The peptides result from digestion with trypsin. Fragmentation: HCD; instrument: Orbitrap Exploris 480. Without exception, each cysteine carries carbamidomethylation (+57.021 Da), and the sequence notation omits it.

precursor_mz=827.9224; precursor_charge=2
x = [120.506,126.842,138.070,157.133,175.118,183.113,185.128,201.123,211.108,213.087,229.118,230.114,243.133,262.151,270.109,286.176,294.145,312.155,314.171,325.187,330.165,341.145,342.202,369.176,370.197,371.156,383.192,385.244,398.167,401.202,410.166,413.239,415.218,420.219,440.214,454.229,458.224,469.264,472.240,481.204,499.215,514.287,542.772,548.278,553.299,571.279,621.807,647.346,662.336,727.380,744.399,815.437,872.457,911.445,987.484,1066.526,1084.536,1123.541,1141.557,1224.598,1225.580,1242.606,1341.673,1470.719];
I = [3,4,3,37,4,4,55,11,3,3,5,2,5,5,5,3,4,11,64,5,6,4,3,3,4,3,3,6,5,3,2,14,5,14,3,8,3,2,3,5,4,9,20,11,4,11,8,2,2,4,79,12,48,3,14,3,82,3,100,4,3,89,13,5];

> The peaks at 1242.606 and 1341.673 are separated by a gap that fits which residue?
The two peaks differ by 99.067; this matches valine (V), residue mass 99.068.

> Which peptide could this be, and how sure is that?
1. AIEVTGPDGAPVQGTSR (confidence 99%)

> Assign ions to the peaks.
{"y1": 175.12, "y2": 262.15, "y4": 420.22, "y5": 548.28, "y6": 647.35, "y7": 744.40, "y8": 815.44, "y9": 872.46, "y10": 987.48, "y11": 1084.54, "y11++": 542.77, "y12": 1141.56, "y12++": 571.28, "y13": 1242.61, "y13++": 621.81, "y14": 1341.67, "y15": 1470.72, "b2": 185.13, "b3": 314.17, "b4": 413.24, "b5": 514.29, "b10": 911.45, "y11-H2O": 1066.53, "y12-H2O": 1123.54, "y13-H2O": 1224.60, "y13-NH3": 1225.58, "y14-H2O++": 662.34, "b6-H2O": 553.30, "a2": 157.13, "a3": 286.18, "a4": 385.24, "VT-H2O internal": 183.11, "VT internal": 201.12, "EV-H2O internal": 211.11, "PD internal": 213.09, "EV internal": 229.12, "IE internal": 243.13, "GPD internal": 270.11, "EVT-H2O internal": 312.16, "PVQ internal": 325.19, "EVT internal": 330.17, "PDGA internal": 341.15, "IEV internal": 342.20, "TGPD internal": 371.16}

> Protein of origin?
(rape) hypothetical protein (DARMORV10_A07P11840.1, A0A816YKA3, Brassica napus), residues 73 to 89; the same sequence is also encoded elsewhere (other genes: 1).

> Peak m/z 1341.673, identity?
The ion at m/z 1341.673 is y14, corresponding to the last 14 residues (VTGPDGAPVQGTSR), charge 1+.

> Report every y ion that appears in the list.
y1, y2, y4, y5, y6, y7, y8, y9, y10, y11, y12, y13, y14 and y15.

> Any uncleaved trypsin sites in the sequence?
Missed sites: 0.